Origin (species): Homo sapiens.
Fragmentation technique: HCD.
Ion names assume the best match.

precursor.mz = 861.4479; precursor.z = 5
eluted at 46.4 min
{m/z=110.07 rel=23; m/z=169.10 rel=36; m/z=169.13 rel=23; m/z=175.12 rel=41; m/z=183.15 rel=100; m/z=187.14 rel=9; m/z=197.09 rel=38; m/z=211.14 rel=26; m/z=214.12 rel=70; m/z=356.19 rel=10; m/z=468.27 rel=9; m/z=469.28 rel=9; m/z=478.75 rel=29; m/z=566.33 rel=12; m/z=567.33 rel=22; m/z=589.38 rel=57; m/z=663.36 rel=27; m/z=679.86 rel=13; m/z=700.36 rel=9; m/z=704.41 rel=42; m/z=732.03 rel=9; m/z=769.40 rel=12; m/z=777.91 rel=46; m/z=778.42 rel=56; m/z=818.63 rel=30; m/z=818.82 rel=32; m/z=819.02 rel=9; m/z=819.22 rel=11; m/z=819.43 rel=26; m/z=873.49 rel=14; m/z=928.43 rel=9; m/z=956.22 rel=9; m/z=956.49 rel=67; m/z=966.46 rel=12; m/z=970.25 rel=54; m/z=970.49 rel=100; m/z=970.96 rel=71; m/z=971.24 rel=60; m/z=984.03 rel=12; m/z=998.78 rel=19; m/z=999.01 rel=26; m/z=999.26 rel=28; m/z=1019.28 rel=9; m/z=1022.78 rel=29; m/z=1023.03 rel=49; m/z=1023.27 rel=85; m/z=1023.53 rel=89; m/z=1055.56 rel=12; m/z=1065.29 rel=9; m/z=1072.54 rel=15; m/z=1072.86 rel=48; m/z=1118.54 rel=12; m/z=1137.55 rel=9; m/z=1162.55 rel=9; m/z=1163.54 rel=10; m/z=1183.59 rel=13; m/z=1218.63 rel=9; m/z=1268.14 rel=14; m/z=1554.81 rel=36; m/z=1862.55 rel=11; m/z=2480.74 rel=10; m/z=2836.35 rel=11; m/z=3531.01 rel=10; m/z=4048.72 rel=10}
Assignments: 175.12 (y1 +R) | 589.38 (y5) | 704.41 (y6 +D) | 819.43 (y7 +D) | 956.49 (y8 +H) | 478.75 (y8 2+) | 1055.56 (y9 +V) | 679.86 (y12 2+ +TTT) | 1554.81 (y14 +PV) | 777.91 (y14 2+) | 984.03 (y18 2+) | 769.40 (y14-NH3 2+) | 110.07 (imm(H))
Leading candidate: [+42.0106]-DTFALASQQKAARAQSKGC[+57.0215]FQAEIVPVTTTVHDDKGTKR - 60%
Neutral mass: 4302.203 Da